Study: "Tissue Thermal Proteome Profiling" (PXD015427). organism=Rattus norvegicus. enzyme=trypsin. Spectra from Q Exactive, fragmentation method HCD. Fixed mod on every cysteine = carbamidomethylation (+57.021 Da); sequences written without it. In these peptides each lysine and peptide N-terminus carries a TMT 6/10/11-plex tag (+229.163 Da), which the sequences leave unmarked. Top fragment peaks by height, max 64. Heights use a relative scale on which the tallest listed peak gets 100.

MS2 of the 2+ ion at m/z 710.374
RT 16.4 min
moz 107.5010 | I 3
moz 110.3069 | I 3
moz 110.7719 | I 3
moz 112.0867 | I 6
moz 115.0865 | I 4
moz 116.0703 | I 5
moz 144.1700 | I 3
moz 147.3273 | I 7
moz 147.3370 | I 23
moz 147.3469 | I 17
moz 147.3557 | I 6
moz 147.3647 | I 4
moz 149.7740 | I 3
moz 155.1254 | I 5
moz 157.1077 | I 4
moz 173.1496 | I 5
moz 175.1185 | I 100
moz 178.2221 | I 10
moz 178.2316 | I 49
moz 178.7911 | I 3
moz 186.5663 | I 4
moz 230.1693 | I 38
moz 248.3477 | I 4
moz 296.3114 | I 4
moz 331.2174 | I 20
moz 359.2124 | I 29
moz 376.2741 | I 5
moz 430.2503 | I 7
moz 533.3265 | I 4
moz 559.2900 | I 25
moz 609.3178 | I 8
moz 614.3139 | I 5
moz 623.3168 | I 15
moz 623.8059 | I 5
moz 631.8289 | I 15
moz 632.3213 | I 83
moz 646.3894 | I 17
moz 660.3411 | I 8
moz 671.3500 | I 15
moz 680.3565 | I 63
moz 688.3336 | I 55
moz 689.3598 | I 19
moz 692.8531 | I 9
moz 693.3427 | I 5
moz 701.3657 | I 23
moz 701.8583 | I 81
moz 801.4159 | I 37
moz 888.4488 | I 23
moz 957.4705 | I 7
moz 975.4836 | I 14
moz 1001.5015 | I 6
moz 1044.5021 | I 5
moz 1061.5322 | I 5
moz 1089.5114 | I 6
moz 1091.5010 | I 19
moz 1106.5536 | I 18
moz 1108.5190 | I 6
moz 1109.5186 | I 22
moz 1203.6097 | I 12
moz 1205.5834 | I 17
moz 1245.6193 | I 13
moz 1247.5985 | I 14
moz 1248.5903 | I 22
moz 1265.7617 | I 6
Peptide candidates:
#1 EAEEISSNRR, high
PTMs: only the fixed ones
Formula: C54[13C]4H99N18[15N]O22
Intensity explained: 49%
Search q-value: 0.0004
Explained peaks: y1 at 175.1185; y2 at 331.2174; y9 at 1061.5322; b1 at 359.2124; b2 at 430.2503; b3 at 559.2900; b4 at 688.3336; b5 at 801.4159; b6 at 888.4488; b7 at 975.4836; b8 at 1089.5114; b9 at 1245.6193; b9(2+) at 623.3168; y1-H2O at 157.1077; y9-NH3 at 1044.5021; b7-H2O at 957.4705; b9-H2O(2+) at 614.3139; a4 at 660.3411; precursor-H2O(2+) at 701.3657; precursor-NH3(2+) at 701.8583; immonium R-NH3 at 112.0867; cleaved tag at 230.1693